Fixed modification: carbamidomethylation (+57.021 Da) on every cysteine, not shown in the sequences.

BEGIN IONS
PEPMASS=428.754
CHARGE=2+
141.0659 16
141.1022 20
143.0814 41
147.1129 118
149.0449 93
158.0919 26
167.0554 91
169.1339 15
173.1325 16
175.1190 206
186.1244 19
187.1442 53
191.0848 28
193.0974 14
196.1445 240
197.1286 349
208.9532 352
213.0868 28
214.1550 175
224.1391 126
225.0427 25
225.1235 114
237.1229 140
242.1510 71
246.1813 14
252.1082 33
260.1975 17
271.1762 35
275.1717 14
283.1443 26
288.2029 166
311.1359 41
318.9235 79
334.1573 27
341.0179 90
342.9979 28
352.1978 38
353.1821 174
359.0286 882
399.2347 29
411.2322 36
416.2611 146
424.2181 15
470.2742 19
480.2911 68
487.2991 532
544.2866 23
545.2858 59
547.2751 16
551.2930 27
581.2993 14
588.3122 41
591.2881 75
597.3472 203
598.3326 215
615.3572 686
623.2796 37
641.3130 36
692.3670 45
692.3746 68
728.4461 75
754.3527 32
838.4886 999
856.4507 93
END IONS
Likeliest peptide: QLQAQLR
Assignment confidence: 0.99
Alternatives: none
Formula: C36H65N13O11
Calculated monoisotopic mass: 855.4926 Da
Intensity explained: 38%
Bond coverage: 6 of 6
From protein: ATP-dependent RNA helicase (CELE_F55F8.2, P91340)
Residues: 641-647
Species: Caenorhabditis elegans
Precursor neutral mass: 855.493 Da
Peak assignments: 615.36 y5 | 487.30 y4 | 598.33 y5-17 | 175.12 y1 | 214.16 a2 | 353.18 b3-17 | 288.20 y2 | 416.26 y3 | 224.14 b2-18 | 225.12 b2-17 | 728.45 y6 | 242.15 b2 | 352.20 b3-18 | 271.18 y2-17 | 399.23 y3-17 | 551.29 b5-18 | 158.09 y1-17 | 470.27 y4-17 | 424.22 b4-17

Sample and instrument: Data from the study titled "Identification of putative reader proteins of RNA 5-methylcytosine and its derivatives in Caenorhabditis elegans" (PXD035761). This sample is of Caenorhabditis elegans origin. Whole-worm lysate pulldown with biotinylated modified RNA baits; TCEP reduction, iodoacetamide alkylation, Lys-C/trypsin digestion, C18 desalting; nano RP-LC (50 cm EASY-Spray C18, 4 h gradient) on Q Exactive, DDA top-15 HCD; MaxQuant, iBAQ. enzyme=trypsin. Spectrometer: Q Exactive. The software merged each recognised isotope cluster into one peak at charge 1.